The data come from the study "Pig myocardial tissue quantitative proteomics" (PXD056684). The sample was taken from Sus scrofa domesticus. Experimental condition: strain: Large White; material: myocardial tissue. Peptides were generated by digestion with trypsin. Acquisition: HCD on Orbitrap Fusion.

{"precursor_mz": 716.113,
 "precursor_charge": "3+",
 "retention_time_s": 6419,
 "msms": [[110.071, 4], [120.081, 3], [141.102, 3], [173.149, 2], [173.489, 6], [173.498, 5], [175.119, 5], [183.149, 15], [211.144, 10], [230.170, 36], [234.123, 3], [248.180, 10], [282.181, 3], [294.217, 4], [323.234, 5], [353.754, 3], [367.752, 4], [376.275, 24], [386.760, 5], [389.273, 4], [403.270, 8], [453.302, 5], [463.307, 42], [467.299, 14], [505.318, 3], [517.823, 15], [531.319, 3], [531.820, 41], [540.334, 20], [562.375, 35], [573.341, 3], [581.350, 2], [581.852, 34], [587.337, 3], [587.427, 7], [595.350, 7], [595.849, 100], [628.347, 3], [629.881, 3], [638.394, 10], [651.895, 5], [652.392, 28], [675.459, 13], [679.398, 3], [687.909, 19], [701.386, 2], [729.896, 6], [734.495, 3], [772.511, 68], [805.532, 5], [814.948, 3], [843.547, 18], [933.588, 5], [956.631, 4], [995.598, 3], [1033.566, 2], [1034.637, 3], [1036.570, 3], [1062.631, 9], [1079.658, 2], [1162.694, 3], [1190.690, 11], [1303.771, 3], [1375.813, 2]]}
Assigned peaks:
* 595.849 = b6(2+)
* 772.511 = y5
* 463.307 = y2
* 531.820 = b5(2+)
* 230.170 = intact tag
* 562.375 = y3
* 652.392 = b7(2+)
* 376.275 = y1
* 687.909 = b8(2+)
* 843.547 = y6
* 183.149 = internal PL-CO
* 467.299 = b4(2+)
* 675.459 = y4
* 1190.690 = b6
* 211.144 = internal PL
* 1062.631 = b5
* 403.270 = b3(2+)
* 587.427 = b1
* 386.760 = y5(2+)
* 805.532 = b3
* 933.588 = b4
* 294.217 = b1(2+)
* 956.631 = y7
* 367.752 = b2(2+)
* 587.337 = b6-NH3(2+)
* 679.398 = b8-NH3(2+)
* 120.081 = imm. F
* 1162.694 = a6
* 1034.637 = a5
* 734.495 = b2
* 282.181 = internal IAP
* 1303.771 = b7
Assignment: [TMT6plex]-K[TMT6plex]FAQEQIAPLVSK[TMT6plex]
Match probability: 0.99
Modifications: a TMT 6/10/11-plex tag on the N-terminus, a TMT 6/10/11-plex tag on K1 and a TMT 6/10/11-plex tag on K13 | Molecular formula: C91[13C]12H171N20[15N]3O25 | Bonds covered: 12 of 12 | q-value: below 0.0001 | Neutral mass: 2145.317 Da